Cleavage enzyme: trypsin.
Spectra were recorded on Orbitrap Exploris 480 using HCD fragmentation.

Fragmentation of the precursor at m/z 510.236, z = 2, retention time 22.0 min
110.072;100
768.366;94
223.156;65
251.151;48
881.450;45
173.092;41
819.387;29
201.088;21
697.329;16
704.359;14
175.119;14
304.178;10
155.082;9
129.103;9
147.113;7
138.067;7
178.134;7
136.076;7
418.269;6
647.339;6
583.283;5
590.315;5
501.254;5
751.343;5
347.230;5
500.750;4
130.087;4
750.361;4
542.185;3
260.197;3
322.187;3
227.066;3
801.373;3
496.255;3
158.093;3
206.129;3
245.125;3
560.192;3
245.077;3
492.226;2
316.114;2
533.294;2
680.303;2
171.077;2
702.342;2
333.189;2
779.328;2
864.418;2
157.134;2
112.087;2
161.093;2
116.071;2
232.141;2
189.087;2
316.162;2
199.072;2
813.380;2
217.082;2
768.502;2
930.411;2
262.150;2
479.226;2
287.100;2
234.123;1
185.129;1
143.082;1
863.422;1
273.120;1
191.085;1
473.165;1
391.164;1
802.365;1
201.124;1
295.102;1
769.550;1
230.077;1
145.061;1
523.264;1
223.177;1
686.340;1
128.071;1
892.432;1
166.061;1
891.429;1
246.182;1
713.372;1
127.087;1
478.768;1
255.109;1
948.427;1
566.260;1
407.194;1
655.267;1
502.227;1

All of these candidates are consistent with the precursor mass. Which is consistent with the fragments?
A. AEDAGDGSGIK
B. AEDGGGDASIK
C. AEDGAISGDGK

Choice B (AEDGGGDASIK). The matched b and y ions number 7 for A, 12 for B and 7 for C.

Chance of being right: 0.99
Peaks accounted for: a2 = 173.09; y9 = 819.39; b2 = 201.09; y8 = 704.36; y1-H2O = 129.10; y1 = 147.11; y4 = 418.27; y7 = 647.34; y6 = 590.32; y3 = 347.23; y1-NH3 = 130.09; y2 = 260.20; y9-H2O = 801.37; b3 = 316.11; y5 = 533.29; y10-H2O = 930.41; int DGGG = 287.10; y9-NH3 = 802.37; int DGG = 230.08; y10 = 948.43
Another precursor seems to contribute: HLANSYASR, charge 2, m/z 509.76; its peaks: y1 = 175.12; b2 = 251.15; y2 = 262.15; b3 = 322.19; y3 = 333.19; y4 = 496.26; b5 = 523.26; y5 = 583.28; y6 = 697.33; y7 = 768.37; y8 = 881.45